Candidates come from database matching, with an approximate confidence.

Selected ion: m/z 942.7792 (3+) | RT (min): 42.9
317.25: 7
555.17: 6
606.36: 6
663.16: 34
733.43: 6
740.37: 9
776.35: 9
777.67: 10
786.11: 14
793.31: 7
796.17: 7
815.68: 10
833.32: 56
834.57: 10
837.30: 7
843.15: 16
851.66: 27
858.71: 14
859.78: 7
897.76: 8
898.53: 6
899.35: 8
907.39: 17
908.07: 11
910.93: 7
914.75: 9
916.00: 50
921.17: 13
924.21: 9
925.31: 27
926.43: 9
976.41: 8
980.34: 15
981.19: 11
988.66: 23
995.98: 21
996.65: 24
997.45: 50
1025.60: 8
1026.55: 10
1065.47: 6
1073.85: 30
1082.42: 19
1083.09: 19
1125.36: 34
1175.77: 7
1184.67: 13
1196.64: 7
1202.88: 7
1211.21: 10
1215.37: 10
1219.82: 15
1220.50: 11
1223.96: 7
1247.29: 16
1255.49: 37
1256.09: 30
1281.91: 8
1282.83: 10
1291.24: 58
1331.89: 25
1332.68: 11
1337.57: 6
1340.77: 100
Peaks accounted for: 317.25 y3, 606.36 y6, 663.16 y7, 740.37 b7, 776.35 y8, 777.67 y15²⁺, 793.31 b8-H2O, 815.68 b15²⁺, 833.32 y9, 851.66 y16²⁺ or b16²⁺, 908.07 y17²⁺, 916.00 b17²⁺, 925.31 b9, 926.43 b9 13C, 997.45 b18²⁺, 1073.85 b20-H2O²⁺ or b20-NH3²⁺, 1082.42 b20²⁺, 1125.36 y11 or b11, 1184.67 b22²⁺, 1196.64 y12, 1219.82 b23²⁺, 1255.49 b24²⁺, 1281.91 b25-H2O²⁺, 1291.24 b25²⁺, 1340.77 b26²⁺
Leading candidate: DGRGPAWANSLFEDNAEYGLGM[+15.9949]AAAVK
Match probability: 99%
Precursor error: +2.8 ppm | Bonds covered: 15 of 26 | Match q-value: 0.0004 | Organism: Anaerotignum neopropionicum | Residues whose order the peaks leave open: D1-W7, A8-N9, L11-F12, E13-N15, A16-E17

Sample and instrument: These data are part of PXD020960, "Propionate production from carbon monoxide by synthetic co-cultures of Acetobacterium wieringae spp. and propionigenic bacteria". The study's record names Acetobacterium wieringae and Anaerotignum neopropionicum DSM 3847. Conditions of this sample: strain: Acetobacterium wieringae strain JM + Anaerotignum neopropionicum DSM 3847; material: cell pellet; treatment: carbon monoxide with 20 mM acetate; medium: basal medium with 1 mM formate, 0.1 g/L yeast extract, 20 mM acetate, CO/N2/CO2 (50:30:20) headspace; time: day 15; extract: SDS lysate, in-gel trypsin digest; fraction: gel slice 1. The digestion used trypsin. Fragment spectra were generated by CID and measured on LTQ Orbitrap. Fragment tolerance: 0.5 m/z.